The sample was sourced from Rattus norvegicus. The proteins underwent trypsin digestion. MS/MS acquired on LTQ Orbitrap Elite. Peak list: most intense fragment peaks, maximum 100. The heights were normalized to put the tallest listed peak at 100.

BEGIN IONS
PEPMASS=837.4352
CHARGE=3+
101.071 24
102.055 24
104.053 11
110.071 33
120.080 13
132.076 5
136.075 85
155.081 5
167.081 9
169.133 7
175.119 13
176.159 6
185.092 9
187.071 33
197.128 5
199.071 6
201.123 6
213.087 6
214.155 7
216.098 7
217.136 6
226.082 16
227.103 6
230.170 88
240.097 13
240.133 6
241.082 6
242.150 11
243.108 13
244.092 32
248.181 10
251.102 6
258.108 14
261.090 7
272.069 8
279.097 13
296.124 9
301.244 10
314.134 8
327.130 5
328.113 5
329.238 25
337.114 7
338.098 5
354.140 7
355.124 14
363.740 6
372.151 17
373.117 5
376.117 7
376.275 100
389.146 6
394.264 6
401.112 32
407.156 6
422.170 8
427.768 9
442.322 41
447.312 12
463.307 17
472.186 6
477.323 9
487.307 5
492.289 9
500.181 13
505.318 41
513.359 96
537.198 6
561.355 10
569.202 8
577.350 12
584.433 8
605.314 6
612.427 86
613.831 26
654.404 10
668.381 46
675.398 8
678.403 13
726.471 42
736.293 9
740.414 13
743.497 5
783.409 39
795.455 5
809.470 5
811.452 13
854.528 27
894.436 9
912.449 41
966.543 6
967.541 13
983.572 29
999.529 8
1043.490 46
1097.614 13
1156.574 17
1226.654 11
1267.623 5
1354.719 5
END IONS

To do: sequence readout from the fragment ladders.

The precursor has m/z 837.4352 and charge 3+, which gives a neutral mass of 2509.284 Da.

The y ions, taken from the C-terminus, build up from water plus a proton (19.018):
y1 376.275: +357.257 = K(+229.16)
y2 505.318: +129.043 = E
y3 668.381: +163.063 = Y
y4 783.409: +115.028 = D
y5 912.449: +129.040 = E
y6 1043.490: +131.041 = M
y7 1156.574: +113.084 = L/I
Between the last y ion and the whole peptide (MH+): 1353.72 = unidentified residues

b ladder, starting at 1.007 for a proton, read from the N-terminus:
b1 329.238: +328.231 = V with the terminal +229.16
b2 442.322: +113.084 = L/I
b3 513.359: +71.037 = A
b4 612.427: +99.068 = V
b5 726.471: +114.044 = N
b6 854.528: +128.057 = Q
b7 983.572: +129.044 = E
b8 1097.614: +114.042 = N
b9 1226.654: +129.040 = E
b10 1354.719: +128.065 = Q

For the matched peptide, (tmt)-VLAVNQENEQLMEDYEK(tmt), the calculated mass is 2509.278 Da. Telling L from I takes more than these masses.

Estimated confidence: 0.99
Ions assigned:
376.275,y1
505.318,y2
668.381,y3
783.409,y4
912.449,y5
1043.490,y6
1156.574,y7
329.238,b1
442.322,b2
513.359,b3
612.427,b4
726.471,b5
854.528,b6
983.572,b7
1097.614,b8
1226.654,b9
1354.719,b10
487.307,y2-H2O
894.436,y5-H2O
966.543,b7-NH3
301.244,a1
584.433,a4
214.155,internal-QL-CO
216.098,internal-EN-CO
226.082,internal-EN-H2O
240.097,internal-QE-H2O
242.150,internal-QL
243.108,internal-NQ
244.092,internal-EN
251.102,internal-DY-CO
258.108,internal-QE
261.090,internal-ME
279.097,internal-DY
354.140,internal-NQE-H2O
372.151,internal-NQE
376.117,internal-MED
101.071,Imm-Q
102.055,Imm-E
104.053,Imm-M
136.075,Imm-Y
230.170,tag ion